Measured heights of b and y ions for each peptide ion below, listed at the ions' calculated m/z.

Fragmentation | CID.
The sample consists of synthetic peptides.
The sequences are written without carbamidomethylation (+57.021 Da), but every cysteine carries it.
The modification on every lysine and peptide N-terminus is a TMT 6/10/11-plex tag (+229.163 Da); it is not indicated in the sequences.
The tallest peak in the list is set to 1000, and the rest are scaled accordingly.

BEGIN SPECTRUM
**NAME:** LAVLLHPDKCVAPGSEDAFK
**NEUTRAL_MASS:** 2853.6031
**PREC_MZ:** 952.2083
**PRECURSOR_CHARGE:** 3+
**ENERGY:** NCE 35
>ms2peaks
(343.254,129) "b1"|(376.276,355) "y1"|(414.291,226) "b2"|(487.323,32) "b7++"|(513.360,258) "b3"|(523.344,97) "y2"|(540.282,65) "y8++"|(544.837,161) "b8++"|
(575.801,32) "y9++"|(594.381,323) "y3"|(625.335,97) "y10++"|(626.444,387) "b4"|(705.350,65) "y11++"|(709.408,97) "y4"|(723.466,129) "b9++"|(739.528,452) "b5"|
(803.481,129) "b10++"|(838.451,161) "y5"|(853.015,290) "b11++"|(876.587,484) "b6"|(883.979,936) "y12++"|(888.534,1000) "b12++"|(925.483,129) "y6"|(937.060,258) "b13++"|
(941.493,97) "y13++"|(982.504,161) "y7"|(990.019,936) "y14++"|(1009.087,65) "b15++"|(1058.548,419) "y15++"|(1073.608,65) "b16++"|(1079.557,613) "y8"|(1088.667,258) "b8"|
(1115.091,258) "y16++"|(1131.122,258) "b17++"|(1150.594,161) "y9"|(1166.640,65) "b18++"|(1171.633,258) "y17++"|(1221.167,65) "y18++"|(1240.175,129) "b19++"|(1249.663,97) "y10"|
(1256.685,129) "y19++"|(1409.693,32) "y11"
END SPECTRUM

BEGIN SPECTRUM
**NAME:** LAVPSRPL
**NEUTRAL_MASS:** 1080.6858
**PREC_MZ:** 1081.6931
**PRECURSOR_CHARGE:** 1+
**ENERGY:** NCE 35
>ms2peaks
(343.254,120) "b1"|(385.256,10) "y3"|(414.291,450) "b2"|(513.360,1000) "b3"|(569.341,130) "y5"|(610.413,20) "b4"|(668.409,60) "y6"|(697.445,50) "b5"|
(739.446,50) "y7"|(853.546,540) "b6"|(950.598,100) "b7"
END SPECTRUM

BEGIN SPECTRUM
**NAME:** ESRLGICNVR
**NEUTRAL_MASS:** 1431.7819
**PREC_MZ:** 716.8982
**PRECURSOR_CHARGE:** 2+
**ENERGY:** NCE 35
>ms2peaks
(274.187,20) "y2"|(331.176,30) "y5++"|(359.213,90) "b1"|(359.687,10) "y6++"|(388.230,20) "y3"|(446.245,10) "b2"|(537.795,1000) "y9++"|(548.261,20) "y4"|
(580.308,60) "b8++"|(602.346,80) "b3"|(629.842,70) "b9++"|(661.345,20) "y5"|(831.451,80) "y7"|(885.536,20) "b6"|(1074.584,70) "y9"|(1159.609,30) "b8"|
(1258.677,120) "b9"
END SPECTRUM

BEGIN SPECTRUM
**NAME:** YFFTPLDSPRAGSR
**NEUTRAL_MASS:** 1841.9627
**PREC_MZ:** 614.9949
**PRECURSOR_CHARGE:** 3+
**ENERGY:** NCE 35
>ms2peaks
(273.659,10) "y5++"|(319.172,20) "y3"|(322.185,30) "y6++"|(365.701,1000) "y7++"|(390.210,80) "y4"|(393.234,70) "b1"|(423.215,20) "y8++"|(528.283,70) "y10++"|
(540.302,100) "b2"|(578.807,40) "y11++"|(643.363,30) "y6"|(652.341,60) "y12++"|(687.370,130) "b3"|(725.875,160) "y13++"|(727.388,30) "b10++"|(730.395,90) "y7"|
(788.418,230) "b4"|(834.933,90) "b13++"|(845.422,80) "y8"|(958.506,10) "y9"|(998.555,20) "b6"|(1055.559,10) "y10"|(1113.582,270) "b7"
END SPECTRUM

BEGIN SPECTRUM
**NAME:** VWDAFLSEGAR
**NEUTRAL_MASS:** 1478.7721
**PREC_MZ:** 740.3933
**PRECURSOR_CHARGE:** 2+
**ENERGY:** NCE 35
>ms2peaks
(303.178,140) "y3"|(329.239,200) "b1"|(432.220,20) "y4"|(515.318,90) "b2"|(519.252,50) "y5"|(630.345,980) "b3"|(632.336,60) "y6"|(701.382,120) "b4"|
(779.405,70) "y7"|(848.450,170) "b5"|(850.442,1000) "y8"|(961.534,160) "b6"|(965.469,160) "y9"|(1048.567,50) "b7"|(1151.548,440) "y10"|(1177.609,130) "b8"|
(1234.631,30) "b9"|(1305.668,70) "b10"
END SPECTRUM

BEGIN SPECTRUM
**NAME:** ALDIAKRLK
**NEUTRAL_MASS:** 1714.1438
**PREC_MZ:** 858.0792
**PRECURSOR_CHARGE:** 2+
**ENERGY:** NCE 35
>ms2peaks
(301.207,50) "b1"|(376.276,120) "y1"|(414.291,90) "b2"|(489.360,80) "y2"|(501.863,20) "y4++"|(529.318,350) "b3"|(535.852,10) "b6++"|(537.382,30) "y5++"|
(593.924,1000) "y6++"|(613.903,170) "b7++"|(642.402,70) "b4"|(645.461,70) "y3"|(651.437,70) "y7++"|(670.445,90) "b8++"|(707.979,70) "y8++"|(713.440,60) "b5"|
(1002.719,70) "y4"|(1070.697,60) "b6"|(1073.756,100) "y5"|(1186.840,330) "y6"|(1226.798,50) "b7"|(1301.867,80) "y7"|(1339.883,50) "b8"|(1414.951,60) "y8"
END SPECTRUM

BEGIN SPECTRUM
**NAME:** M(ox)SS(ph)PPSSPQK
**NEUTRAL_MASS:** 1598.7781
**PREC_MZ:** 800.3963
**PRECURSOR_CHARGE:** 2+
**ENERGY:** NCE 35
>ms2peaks
(376.276,40) "y1"|(377.206,20) "b1"|(464.238,10) "b2"|(485.282,20) "y7++"|(601.387,80) "y3"|(612.297,180) "y9++"|(631.236,30) "b3"|(688.419,30) "y4"|
(728.289,70) "b4"|(775.451,40) "y5"|(872.504,10) "y6"|(969.557,1000) "y7"|(1223.587,10) "y9"|(1224.517,20) "b9"
END SPECTRUM

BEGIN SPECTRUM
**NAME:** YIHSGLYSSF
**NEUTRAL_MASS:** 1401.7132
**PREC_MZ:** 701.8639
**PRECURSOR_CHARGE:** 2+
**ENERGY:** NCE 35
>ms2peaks
(253.118,60) "y2"|(340.150,30) "y3"|(393.234,80) "b1"|(394.219,270) "b5++"|(450.761,990) "b6++"|(503.214,80) "y4"|(506.318,120) "b2"|(532.292,1000) "b7++"|
(575.808,590) "b8++"|(616.298,30) "y5"|(619.324,590) "b9++"|(643.377,310) "b3"|(673.319,320) "y6"|(730.409,90) "b4"|(760.351,70) "y7"|(787.430,80) "b5"|
(897.410,70) "y8"|(900.514,390) "b6"|(1010.494,30) "y9"|(1063.577,110) "b7"|(1150.609,20) "b8"
END SPECTRUM

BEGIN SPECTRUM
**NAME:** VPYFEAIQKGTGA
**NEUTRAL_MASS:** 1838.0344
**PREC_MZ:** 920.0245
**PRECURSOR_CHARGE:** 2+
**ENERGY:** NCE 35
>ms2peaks
(329.239,280) "b1"|(426.291,10) "b2"|(589.355,30) "b3"|(662.403,120) "y5"|(736.423,60) "b4"|(755.909,70) "y12++"|(767.955,200) "b9++"|(790.462,150) "y6"|
(796.466,110) "b10++"|(846.990,200) "b11++"|(865.466,100) "b5"|(875.501,110) "b12++"|(903.546,70) "y7"|(936.503,60) "b6"|(974.583,150) "y8"|(1049.587,70) "b7"|
(1103.626,100) "y9"|(1177.646,50) "b8"|(1250.694,70) "y10"|(1413.758,30) "y11"|(1510.810,1000) "y12"
END SPECTRUM

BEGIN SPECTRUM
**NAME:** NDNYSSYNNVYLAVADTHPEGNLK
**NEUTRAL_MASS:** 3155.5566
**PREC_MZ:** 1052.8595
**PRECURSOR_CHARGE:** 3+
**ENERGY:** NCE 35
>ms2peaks
(344.213,10) "b1"|(376.276,80) "y1"|(443.763,30) "y6++"|(459.240,50) "b2"|(489.360,30) "y2"|(512.293,30) "y7++"|(562.817,70) "y8++"|(573.283,50) "b3"|
(603.403,20) "y3"|(620.330,20) "y9++"|(655.849,20) "y10++"|(660.424,140) "y4"|(705.383,40) "y11++"|(736.346,130) "b4"|(740.901,30) "y12++"|(789.467,60) "y5"|
(797.444,50) "y13++"|(823.378,100) "b5"|(878.975,40) "y14++"|(886.520,1000) "y6"|(910.410,140) "b6"|(928.509,20) "y15++"|(985.531,30) "y16++"|(1023.578,110) "y7"|
(1073.474,60) "b7"|(1124.084,20) "y18++"|(1124.626,110) "y8"|(1136.029,40) "b18++"|(1167.600,30) "y19++"|(1184.556,20) "b19++"|(1187.517,50) "b8"|(1211.116,50) "y20++"|
(1239.653,120) "y9"|(1249.077,50) "b20++"|(1277.588,20) "b21++"|(1292.648,40) "y21++"|(1301.560,60) "b9"|(1310.690,180) "y10"|(1334.609,30) "b22++"|(1349.669,60) "y22++"|
(1391.151,30) "b23++"|(1400.628,150) "b10"|(1407.183,10) "y23++"|(1409.759,70) "y11"|(1480.796,70) "y12"|(1563.691,60) "b11"|(1593.880,30) "y13"|(1676.775,50) "b12"|
(1747.812,40) "b13"|(1756.943,20) "y14"|(1846.881,40) "b14"|(1917.918,10) "b15"
END SPECTRUM